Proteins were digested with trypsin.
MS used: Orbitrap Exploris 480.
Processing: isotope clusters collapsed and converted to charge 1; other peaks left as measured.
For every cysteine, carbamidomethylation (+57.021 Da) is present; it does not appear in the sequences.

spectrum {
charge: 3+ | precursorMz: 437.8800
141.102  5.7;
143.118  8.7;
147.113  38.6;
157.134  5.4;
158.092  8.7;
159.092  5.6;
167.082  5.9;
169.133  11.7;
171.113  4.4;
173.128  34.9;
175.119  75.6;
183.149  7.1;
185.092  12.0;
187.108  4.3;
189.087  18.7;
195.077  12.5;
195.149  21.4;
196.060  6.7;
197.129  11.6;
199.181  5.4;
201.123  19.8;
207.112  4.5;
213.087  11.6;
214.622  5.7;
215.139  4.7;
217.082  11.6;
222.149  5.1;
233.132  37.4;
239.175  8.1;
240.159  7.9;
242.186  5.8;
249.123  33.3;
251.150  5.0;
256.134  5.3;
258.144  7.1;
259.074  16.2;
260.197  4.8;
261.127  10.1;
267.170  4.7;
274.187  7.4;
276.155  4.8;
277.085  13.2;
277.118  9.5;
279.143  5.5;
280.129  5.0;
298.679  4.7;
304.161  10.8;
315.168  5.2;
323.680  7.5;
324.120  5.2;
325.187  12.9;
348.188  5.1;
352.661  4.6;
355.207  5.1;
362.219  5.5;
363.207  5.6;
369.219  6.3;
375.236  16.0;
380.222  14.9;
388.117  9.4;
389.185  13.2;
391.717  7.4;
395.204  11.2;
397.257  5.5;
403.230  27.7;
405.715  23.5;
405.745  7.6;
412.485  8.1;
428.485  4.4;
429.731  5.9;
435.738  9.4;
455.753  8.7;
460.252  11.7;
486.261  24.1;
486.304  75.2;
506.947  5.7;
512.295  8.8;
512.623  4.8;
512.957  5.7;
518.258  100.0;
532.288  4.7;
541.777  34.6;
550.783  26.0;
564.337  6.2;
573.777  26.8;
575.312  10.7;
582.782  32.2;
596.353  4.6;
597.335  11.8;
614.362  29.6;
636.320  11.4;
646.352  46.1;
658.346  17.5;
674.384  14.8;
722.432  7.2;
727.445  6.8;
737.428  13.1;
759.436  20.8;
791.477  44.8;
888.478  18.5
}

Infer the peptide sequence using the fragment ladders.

Neutral mass 1310.618 Da (precursor m/z 437.8800, 3+).

The y ions, taken from the C-terminus, build up from water plus a proton (19.018):
y1 175.119: +156.101 = R
y2 304.161: +129.042 = E
y3 403.230: +99.069 = V
y4 518.258: +115.028 = D
y5 646.352: +128.094 = K
y6 759.436: +113.084 = L/I
y7 888.478: +129.042 = E
From the final y ion to the full peptide (MH+): 423.15 = residues left unassigned

Partial sequence: [gap 423.15]ELKDVER. Mass does not tell L from I, so L stands for either.

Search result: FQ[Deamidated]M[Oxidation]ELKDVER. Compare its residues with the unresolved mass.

423.15: FQ[Deamidated]M[Oxidation], 423.146 by calculation
Whole peptide: calculated 1310.618 Da, measured 1310.618.

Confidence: confident
Peak identities:
175.119,y1
304.161,y2
403.230,y3
518.258,y4
646.352,y5
323.680,y5++
759.436,y6
380.222,y6++
888.478,y7
582.782,y9++
277.118,b2
158.092,y1-NH3
315.168,y5-NH3++
435.738,y7-H2O++
550.783,y9-CH4SO++
573.777,y9-H2O++
249.123,a2